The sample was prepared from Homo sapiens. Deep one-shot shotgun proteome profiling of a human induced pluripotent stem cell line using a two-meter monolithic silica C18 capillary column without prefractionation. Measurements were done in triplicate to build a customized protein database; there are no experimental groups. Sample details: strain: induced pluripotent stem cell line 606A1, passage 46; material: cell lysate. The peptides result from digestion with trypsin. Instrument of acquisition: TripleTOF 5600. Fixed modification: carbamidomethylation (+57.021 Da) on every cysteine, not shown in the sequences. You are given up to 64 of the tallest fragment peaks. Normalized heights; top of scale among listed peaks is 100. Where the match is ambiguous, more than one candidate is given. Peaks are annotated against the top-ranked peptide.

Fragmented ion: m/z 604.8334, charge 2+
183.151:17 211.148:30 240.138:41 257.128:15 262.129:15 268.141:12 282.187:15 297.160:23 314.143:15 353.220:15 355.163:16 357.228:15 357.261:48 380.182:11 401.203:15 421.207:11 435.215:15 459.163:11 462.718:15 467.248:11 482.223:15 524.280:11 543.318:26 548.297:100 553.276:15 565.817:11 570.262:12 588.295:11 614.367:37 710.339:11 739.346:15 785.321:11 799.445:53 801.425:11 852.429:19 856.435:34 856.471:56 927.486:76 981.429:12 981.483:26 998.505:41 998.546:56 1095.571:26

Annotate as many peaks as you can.
183.151 (a2); 211.148 (b2); 240.138 (internal PAA); 257.128 (internal AAGG); 282.187 (b3); 297.160 (internal PAAG); 353.220 (b4); 355.163 (internal AGEP); 524.280 (b7); 543.318 (y5); 548.297 (y13++); 614.367 (y6); 799.445 (y9); 852.429 (b11); 856.471 (y10); 927.486 (y11); 981.483 (y12-NH3); 998.546 (y12); 1095.571 (y13)

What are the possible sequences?
  LPAAGGGAAGEPLK, 99%

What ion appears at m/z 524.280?
The m/z 524.280 peak is b7, meaning the first 7 residues (LPAAGGG), charge 1+.